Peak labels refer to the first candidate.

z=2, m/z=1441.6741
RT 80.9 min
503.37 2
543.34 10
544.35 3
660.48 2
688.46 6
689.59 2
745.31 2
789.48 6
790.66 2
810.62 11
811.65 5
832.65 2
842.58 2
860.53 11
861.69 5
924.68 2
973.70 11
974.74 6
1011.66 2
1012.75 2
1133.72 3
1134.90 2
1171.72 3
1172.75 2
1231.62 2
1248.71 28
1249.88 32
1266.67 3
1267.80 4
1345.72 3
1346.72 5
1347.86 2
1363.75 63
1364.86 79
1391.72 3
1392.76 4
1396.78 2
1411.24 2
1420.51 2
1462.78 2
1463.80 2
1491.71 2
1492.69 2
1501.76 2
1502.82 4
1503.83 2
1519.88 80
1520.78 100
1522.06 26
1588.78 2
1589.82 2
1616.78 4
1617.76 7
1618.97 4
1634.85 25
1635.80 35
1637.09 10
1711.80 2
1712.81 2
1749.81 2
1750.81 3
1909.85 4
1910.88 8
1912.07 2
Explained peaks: 543.34 [y5], 810.62 [y8], 924.68 [y9], 1011.66 [y10], 1171.72 [y11], 1391.72 [y13], 1519.88 [y15], 1634.85 [y16], 1909.85 [y18], 503.37 [b2], 688.46 [b4], 789.48 [b5], 860.53 [b6], 973.70 [b7], 1133.72 [b8], 1248.71 [b9], 1363.75 [b10], 1491.71 [b12], 1711.80 [b14], 1501.76 [y15-H2O], 1502.82 [y15-NH3], 1616.78 [y16-H2O], 1617.76 [y16-NH3], 842.58 [b6-H2O], 1231.62 [b9-NH3], 1345.72 [b10-H2O], 1346.72 [b10-NH3], 1392.76 [a11], 1463.80 [a12], 1520.78 [a13], 544.35 [y5 isotope], 689.59 [b4 isotope], 790.66 [b5 isotope], 811.65 [y8 isotope], 861.69 [b6 isotope], 974.74 [b7 isotope], 1134.90 [b8 isotope], 1172.75 [y11 isotope], 1347.86 [b10-NH3 isotope], 1492.69 [b12 isotope], 1503.83 [y15-NH3 isotope], 1712.81 [b14 isotope]
Assignment: [TMT6plex]-WSGQTAIC[Carbamidomethyl]DN[Deamidated]GAGYC[Carbamidomethyl]SNPGIPIGTR, 99%
Mods: a TMT 6/10/11-plex tag on the N-terminus, carbamidomethylation on C8, deamidation on N10 and carbamidomethylation on C15 | Theoretical neutral mass: 2881.3326 Da | Precursor mass error: +0.4 ppm | Intensity explained: 66% | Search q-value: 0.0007 | Source protein: Complement factor B (CFB, P00751) | Position in protein: 151-175 | Organism: Homo sapiens | Residues the ladder does not order: W1-S2, G3-Q4, G11-A12, G13-Y14, P18-I20, P21-R25

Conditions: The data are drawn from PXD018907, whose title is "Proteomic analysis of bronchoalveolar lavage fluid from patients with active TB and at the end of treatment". Sample from Homo sapiens. BALF supernatant filtered, concentrated, albumin/IgG depleted, acetone precipitated, FASP trypsin digestion, TMT 10-plex labelling, pooled, C18 StageTip high-pH fractionation (10 fractions); nanoLC C18, Orbitrap Fusion Lumos, positive DDA SPS-MS3. Sample conditions: material: bronchoalveolar lavage fluid supernatant; mixed groups: active TB pretreatment and end of treatment in one TMT set; extract: albumin and IgG depleted, C18 StageTip fractionated peptides; fraction: fraction 3. The proteins had been digested by trypsin. Instrument = Orbitrap Fusion Lumos; fragmentation = CID. MS2 resolution: low (0.5 m/z tolerance).